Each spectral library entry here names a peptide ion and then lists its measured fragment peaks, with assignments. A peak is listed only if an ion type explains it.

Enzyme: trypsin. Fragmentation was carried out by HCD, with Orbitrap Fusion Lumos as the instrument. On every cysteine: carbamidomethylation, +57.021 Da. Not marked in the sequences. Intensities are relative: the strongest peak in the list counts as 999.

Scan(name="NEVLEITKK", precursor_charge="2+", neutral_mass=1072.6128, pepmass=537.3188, mz=[102.056,129.103,130.086,147.113,216.100,226.083,244.094,275.209,343.163,376.256,471.291,489.343,618.389,731.471,830.542,959.584], intensity=[44,469,83,227,537,310,797,140,398,181,114,138,405,999,944,117], label=["Imm-E","y1-H2O","y1-NH3","y1","a2","b2-H2O","b2","y2","b3","y3","y8-H2O²⁺","y4","y5","y6","y7","y8"])
Confidence: 0.99

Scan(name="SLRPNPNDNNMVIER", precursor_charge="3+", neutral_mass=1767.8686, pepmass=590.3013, mz=[102.055,112.087,158.094,173.130,175.121,183.114,184.111,185.166,201.124,212.105,213.161,284.664,287.137,304.165,327.133,333.190,344.121,357.228,381.700,400.219,417.250,495.751,516.319,561.773,568.325,647.362,744.380,761.403,875.449,894.451,973.441,990.473,1008.501,1087.496,1105.516,1122.539], intensity=[37,38,41,228,495,55,62,85,150,264,77,51,94,167,59,49,50,328,50,86,748,65,874,82,999,492,87,239,184,252,76,245,90,62,69,161], label=["Imm-E","Imm-R-NH3","y1-NH3","a2","y1","b2-H2O","int(PN-CO)","int(VI-CO)","b2","int(PN)","int(VI)","b5²⁺","y2-NH3","y2","int(PND)","b6²⁺","int(NDN)","b3","b7-NH3²⁺","y3-NH3","y3","b9-H2O²⁺","y4","b10²⁺","b5","y5","y6-NH3","y6","y7","b8","y8-NH3","y8","b9","y9-NH3","b10-NH3","b10"])
Confidence: 0.99

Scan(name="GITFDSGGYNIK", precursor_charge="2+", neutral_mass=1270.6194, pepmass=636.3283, mz=[120.082,129.104,130.087,136.077,143.119,147.114,171.115,254.153,260.198,272.165,278.116,357.217,364.153,374.243,594.331,651.356,738.385,835.399,853.412,1000.476,1101.533], intensity=[294,343,137,300,729,274,418,236,102,191,82,111,111,160,102,249,626,91,999,460,377], label=["Imm-F","y1-H2O","y1-NH3","Imm-Y","a2","y1","b2","b3-H2O","y2","b3","int(GGY)","y3-NH3","int(TFD)","y3","y5","y6","y7","y8-H2O","y8","y9","y10"])
Confidence: 0.90

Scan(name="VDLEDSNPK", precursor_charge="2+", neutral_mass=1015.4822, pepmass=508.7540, mz=[129.102,147.113,187.109,201.124,215.105,215.140,226.155,229.119,243.135,244.168,358.164,358.211,445.245,560.269,689.317,802.400,917.427], intensity=[157,72,350,134,475,150,104,84,161,540,99,155,367,544,908,927,999], label=["y1-H2O","y1","a2","int(DL-CO)","b2","int(LE-CO)","y2-H2O","int(DL)","int(LE)","y2","int(DLE)","y3","y4","y5","y6","y7","y8"])
Confidence: 0.99

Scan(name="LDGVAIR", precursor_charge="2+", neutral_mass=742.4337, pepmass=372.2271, mz=[158.093,175.121,201.125,228.136,229.120,258.146,271.179,272.128,286.142,288.206,342.217,343.163,359.243,458.312,515.335,612.353,630.363], intensity=[133,720,435,236,246,66,241,190,130,87,228,156,502,62,999,63,400], label=["y1-NH3","y1","a2","int(GVA)","b2","a3","y2-NH3","int(DGV)","b3","y2","y3-NH3","int(DGVA)","y3","y4","y5","y6-H2O","y6"])
Confidence: 0.99

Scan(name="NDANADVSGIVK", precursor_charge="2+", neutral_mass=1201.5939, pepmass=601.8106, mz=[129.104,130.087,147.114,158.094,159.078,186.089,187.073,202.084,212.068,213.053,228.172,230.079,246.183,258.148,283.109,284.091,301.117,357.216,359.160,359.269,398.136,415.161,416.291,469.169,486.199,503.324,584.197,592.808,717.421,788.459,885.477,902.501,956.515,973.539,1088.565], intensity=[202,85,177,65,89,119,81,315,74,121,32,999,303,97,100,215,479,75,72,62,63,68,201,44,62,522,46,42,595,592,151,755,79,517,62], label=["y1-H2O","y1-NH3","y1","int(AN-CO)","int(DA-CO)","int(AN)","int(DA)","a2","b2-H2O","b2-NH3","y2-H2O","b2","y2","int(SGI)","b3-H2O","b3-NH3","b3","int(VSGI)","int(DVSG)","y3","b4-NH3","b4","y4","b5-NH3","b5","y5","b6-NH3","precursor-H2O²⁺","y7","y8","y9-NH3","y9","y10-NH3","y10","y11"])
Confidence: 0.99